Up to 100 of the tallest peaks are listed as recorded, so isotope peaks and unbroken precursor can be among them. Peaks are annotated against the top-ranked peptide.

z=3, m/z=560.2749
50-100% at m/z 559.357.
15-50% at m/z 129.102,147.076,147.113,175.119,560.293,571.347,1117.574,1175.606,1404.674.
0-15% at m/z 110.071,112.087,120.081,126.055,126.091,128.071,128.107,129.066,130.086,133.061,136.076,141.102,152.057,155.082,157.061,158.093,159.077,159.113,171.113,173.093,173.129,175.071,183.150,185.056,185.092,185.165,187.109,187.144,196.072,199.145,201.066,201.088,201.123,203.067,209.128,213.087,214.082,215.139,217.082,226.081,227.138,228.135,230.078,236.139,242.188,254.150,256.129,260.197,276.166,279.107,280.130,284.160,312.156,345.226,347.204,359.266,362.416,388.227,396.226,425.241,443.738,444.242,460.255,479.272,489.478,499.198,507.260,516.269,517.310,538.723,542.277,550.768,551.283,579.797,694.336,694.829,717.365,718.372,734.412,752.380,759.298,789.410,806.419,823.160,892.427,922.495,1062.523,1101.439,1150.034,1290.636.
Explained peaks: R-NH3 immonium at 112.087, a_2+ at 147.076, b_2-H2O+ at 157.061, y_1-NH3+ at 158.093, b_2+ at 175.071, y_1+ at 175.119, b_3-H2O+ at 256.129, y_2+ at 276.166, y_3+ at 347.204, y_5++ at 388.227, y_4-H2O+ at 571.347, y_9-NH3++ at 579.797, y_11-NH3++ at 694.336, y_11-NH3++ M+1 at 694.829, y_12++ at 752.380, y_8+ at 1062.523, y_9+ at 1175.606, y_10+ at 1290.636, y_11+ at 1404.674
Top candidate: SSVNDIGDDWK(gg)ATR as its M+1 isotope - strong, 95%
PTMs: a diglycine remnant of ubiquitin on K11; Calculated mass: 1676.7754 Da; Backbone bonds with an ion: 9 of 13; Species: Gallus gallus; Measured neutral mass: 1677.803 Da (M+1 peak)

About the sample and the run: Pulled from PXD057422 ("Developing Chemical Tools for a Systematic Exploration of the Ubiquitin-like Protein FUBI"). This one is from Homo sapiens. Digestion of the proteins employed trypsin. The experiment used Orbitrap Exploris 480 as its mass spectrometer. Multiply charged fragments may be listed at their singly charged m/z, since the data were charge-deconvoluted.